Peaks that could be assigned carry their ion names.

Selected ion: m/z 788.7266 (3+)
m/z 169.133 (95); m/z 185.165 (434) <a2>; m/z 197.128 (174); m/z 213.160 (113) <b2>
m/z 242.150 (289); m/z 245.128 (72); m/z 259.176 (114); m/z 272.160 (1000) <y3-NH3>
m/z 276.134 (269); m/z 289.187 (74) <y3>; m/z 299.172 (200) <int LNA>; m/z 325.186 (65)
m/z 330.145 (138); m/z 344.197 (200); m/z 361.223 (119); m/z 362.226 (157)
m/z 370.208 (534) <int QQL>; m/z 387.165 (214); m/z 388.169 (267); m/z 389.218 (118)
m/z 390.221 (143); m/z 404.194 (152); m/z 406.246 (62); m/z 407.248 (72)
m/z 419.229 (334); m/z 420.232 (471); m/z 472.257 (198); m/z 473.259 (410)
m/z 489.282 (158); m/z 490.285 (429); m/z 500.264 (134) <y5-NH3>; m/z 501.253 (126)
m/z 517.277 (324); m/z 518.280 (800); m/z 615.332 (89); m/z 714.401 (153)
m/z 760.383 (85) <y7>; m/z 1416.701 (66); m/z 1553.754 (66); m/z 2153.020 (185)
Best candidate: LVDDQQLHLNAEDIENLDAAK (low)
Precursor neutral mass: 2363.158 Da

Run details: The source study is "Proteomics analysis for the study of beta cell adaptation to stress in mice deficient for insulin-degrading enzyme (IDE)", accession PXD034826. Source species: Mus musculus. Experimental condition: strain: NOD; material: pancreatic islets. Enzyme used for proteolysis: trypsin. Instrument used: timsTOF. Peaks come from MaxQuant's processed lists, in which most multiply charged fragments are given as 1+.